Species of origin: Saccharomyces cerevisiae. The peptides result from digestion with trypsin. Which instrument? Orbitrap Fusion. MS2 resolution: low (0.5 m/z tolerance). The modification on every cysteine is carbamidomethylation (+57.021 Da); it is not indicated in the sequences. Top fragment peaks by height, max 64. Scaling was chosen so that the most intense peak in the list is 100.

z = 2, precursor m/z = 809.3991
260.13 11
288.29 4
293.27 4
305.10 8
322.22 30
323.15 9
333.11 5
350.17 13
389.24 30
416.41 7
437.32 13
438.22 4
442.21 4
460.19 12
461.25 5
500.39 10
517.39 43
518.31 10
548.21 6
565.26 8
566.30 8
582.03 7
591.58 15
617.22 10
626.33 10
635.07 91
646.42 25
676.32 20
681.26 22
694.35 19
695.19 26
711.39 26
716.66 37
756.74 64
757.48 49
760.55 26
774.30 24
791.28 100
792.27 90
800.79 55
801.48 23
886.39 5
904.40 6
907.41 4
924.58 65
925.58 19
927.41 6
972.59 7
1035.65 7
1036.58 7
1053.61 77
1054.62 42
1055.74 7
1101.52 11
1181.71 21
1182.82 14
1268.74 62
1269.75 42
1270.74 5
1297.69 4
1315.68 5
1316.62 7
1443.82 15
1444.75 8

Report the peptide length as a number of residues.
Residue count: 12.

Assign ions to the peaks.
416.41: y3 +LKR
517.39: y4 +T
646.42: y5 +E
924.58: y7 +DY
1053.61: y8 +E
1181.71: y9 +K
591.58: y9^2+
1268.74: y10 +S
635.07: y10^2+
716.66: y11^2+ +Y
350.17: b2 +WY
437.32: b3 +S
565.26: b4 +K
694.35: b5 +E
972.59: b7 +DY
1101.52: b8 +E
1315.68: b10 +TL
1443.82: b11 +K
500.39: y4-NH3
1035.65: y8-H2O
548.21: b4-NH3
676.32: b5-H2O
1297.69: b10-H2O
322.22: a2
800.79: p-H2O^2+
438.22: b3 M+1
518.31: y4 M+1
925.58: y7 M+1
1054.62: y8 M+1
1182.82: y9 M+1
1269.75: y10 M+1
1444.75: b11 M+1

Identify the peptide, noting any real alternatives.
1. WYSKEDYETLKR - 0.99